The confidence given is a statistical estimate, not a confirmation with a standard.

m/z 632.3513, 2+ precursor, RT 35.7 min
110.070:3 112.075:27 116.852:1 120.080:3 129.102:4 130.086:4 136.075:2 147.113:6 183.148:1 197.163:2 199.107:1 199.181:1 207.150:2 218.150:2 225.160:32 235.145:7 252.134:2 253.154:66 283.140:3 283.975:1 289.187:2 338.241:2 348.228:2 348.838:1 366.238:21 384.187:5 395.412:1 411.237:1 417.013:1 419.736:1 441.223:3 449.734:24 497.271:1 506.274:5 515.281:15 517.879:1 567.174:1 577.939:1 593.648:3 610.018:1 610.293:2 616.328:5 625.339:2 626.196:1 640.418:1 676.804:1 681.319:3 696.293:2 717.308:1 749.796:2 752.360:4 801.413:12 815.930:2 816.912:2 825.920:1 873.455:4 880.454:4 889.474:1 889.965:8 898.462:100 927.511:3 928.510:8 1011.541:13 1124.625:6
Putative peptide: [Acetyl]-PLLPGQTPEAAK
Probability: 99%
Formula: C57H94N14O18; Error: +0.8 ppm; Explained intensity: 81%; Backbone bonds with an ion: 9 of 11; Protein match: Protein NDRG2 (NDRG2, Q9UN36); Protein positions: 14-25; Protein's organism: Homo sapiens; Observed mass: 1262.688 Da; Stretches of unproven order: G5-Q6, P8-E9
Ion assignments:
a1: 112.08
y1-H2O: 129.10
y1-NH3: 130.09
y1: 147.11
int(TP): 199.11
y2: 218.15
a2: 225.16
b2-H2O: 235.15
b2: 253.15
int(PGQ): 283.14
y3: 289.19
a3: 338.24
b3-H2O: 348.23
b3: 366.24
int(PGQT): 384.19
y9-NH3++: 441.22
y9++: 449.73
y5-H2O: 497.27
y10++: 506.27
y5: 515.28
y6: 616.33
y8: 801.41
y9-H2O: 880.45
y9: 898.46
y10: 1011.54
y11: 1124.63

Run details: The biological material was derived from Homo sapiens. Digestion: trypsin. The peptide ions were fragmented by HCD.